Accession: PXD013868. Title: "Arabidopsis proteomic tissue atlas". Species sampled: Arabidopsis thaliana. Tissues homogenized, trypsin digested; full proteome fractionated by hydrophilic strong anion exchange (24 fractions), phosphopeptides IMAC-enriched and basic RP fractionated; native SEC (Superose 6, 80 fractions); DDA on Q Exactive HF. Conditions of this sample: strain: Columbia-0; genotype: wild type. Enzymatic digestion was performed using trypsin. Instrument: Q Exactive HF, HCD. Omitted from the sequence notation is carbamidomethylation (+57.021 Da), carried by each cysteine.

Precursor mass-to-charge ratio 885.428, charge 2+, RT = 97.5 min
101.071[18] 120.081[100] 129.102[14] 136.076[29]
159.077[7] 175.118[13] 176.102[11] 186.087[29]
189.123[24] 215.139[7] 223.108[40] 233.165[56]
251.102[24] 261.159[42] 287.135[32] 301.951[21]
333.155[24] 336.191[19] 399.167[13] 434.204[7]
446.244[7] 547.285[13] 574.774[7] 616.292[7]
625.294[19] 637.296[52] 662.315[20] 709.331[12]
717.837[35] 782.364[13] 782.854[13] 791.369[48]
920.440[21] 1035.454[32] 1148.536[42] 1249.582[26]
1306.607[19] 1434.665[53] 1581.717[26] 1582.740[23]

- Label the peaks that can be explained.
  {"Q immonium": 101.071, "F immonium": 120.081, "Y immonium": 136.076, "TG internal": 159.077, "GQ internal": 186.087, "y2": 189.123, "LT internal": 215.139, "a2": 223.108, "FI-CO internal": 233.165, "b2": 251.102, "FI internal": 261.159, "TGQ internal": 287.135, "GQF internal": 333.155, "y3": 336.191, "PWD internal": 399.167, "TGQF internal": 434.204, "b9 2+": 574.774, "b10-H2O 2+": 616.292, "b10 2+": 625.294, "b5": 637.296, "b12-NH3 2+": 709.331, "b12 2+": 717.837, "b13-H2O 2+": 782.364, "b13-NH3 2+": 782.854, "b13 2+": 791.369, "b8": 1035.454, "b9": 1148.536, "b10": 1249.582, "b11": 1306.607, "b12": 1434.665, "b13": 1581.717}

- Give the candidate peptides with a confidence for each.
  SYETRPWDLTGQFIG [0.99]

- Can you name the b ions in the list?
  b2, b5, b8, b9, b10, b11, b12 and b13.

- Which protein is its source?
  Phytochromobilin:ferredoxin oxidoreductase, chloroplastic (HY2, Q9SR43), residues 315 to 329 (not unique: other genes encoding it, 3).

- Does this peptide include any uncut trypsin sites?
  No.